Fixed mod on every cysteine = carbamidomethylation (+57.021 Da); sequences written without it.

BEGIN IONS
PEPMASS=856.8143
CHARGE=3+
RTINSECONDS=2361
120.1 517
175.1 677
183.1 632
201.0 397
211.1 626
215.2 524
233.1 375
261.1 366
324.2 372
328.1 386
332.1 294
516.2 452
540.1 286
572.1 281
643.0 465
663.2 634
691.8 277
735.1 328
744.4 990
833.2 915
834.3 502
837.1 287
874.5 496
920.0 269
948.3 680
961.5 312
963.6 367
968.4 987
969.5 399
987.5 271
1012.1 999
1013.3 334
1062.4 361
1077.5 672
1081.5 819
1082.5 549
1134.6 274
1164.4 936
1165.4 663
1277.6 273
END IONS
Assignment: KLAVAEELNIPILSEDGLFDLIR (99%)
Mods: none
Formula: C117H194N28O36
Error: +0.0 ppm
Share of listed intensity explained: 56%
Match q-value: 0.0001
Species: Drosophila melanogaster
Order taken from the database: K1-N9, P11-I12, G17-L18
Fragment assignments:
  120.1 immonium F
  175.1 y1
  201.0 y3++
  332.1 y5++
  516.2 y4
  663.2 y5
  744.4 y13++
  833.2 y7
  834.3 y7 13C
  948.3 y8
  968.4 b9
  969.5 b9 13C
  1077.5 y9
  1081.5 b10
  1082.5 b10 13C
  1164.4 y10
  1165.4 y10 13C
  1277.6 y11

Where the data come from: The study covers Drosophila melanogaster and Homo sapiens. Experimental condition: strain: S2. The sample was digested using trypsin. Source instrument: Orbitrap Fusion. The fragment scans are low resolution (about ±0.5 m/z).